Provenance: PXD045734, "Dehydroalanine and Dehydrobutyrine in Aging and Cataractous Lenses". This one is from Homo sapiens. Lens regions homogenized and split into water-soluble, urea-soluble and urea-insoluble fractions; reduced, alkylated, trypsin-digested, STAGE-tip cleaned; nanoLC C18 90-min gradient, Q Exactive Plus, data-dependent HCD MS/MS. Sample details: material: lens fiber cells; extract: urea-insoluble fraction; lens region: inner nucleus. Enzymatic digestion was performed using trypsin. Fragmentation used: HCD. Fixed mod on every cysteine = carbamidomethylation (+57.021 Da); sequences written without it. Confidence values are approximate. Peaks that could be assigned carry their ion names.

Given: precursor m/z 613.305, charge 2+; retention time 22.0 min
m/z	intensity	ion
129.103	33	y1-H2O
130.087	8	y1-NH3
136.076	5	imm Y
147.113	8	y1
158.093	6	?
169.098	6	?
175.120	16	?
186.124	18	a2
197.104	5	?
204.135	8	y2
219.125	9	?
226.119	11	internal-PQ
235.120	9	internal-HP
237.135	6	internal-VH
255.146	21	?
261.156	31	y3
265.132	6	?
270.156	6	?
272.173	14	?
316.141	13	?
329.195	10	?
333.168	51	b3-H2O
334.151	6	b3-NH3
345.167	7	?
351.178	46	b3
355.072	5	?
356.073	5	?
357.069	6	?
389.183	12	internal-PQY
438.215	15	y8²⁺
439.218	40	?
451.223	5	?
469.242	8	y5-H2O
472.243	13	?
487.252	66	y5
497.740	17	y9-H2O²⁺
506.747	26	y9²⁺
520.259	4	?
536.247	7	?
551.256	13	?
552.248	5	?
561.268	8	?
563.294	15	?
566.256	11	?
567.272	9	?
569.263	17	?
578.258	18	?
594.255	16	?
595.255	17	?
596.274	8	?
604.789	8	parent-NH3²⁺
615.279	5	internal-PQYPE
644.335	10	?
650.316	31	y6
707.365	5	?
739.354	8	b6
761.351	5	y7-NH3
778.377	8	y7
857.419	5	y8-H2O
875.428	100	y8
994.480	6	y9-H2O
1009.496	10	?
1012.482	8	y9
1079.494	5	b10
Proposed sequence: NVHPQYPEGGK, 99%
Elemental formula: C54H80N16O17
Explained intensity: 61%
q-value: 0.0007
Precursor neutral mass: 1224.595 Da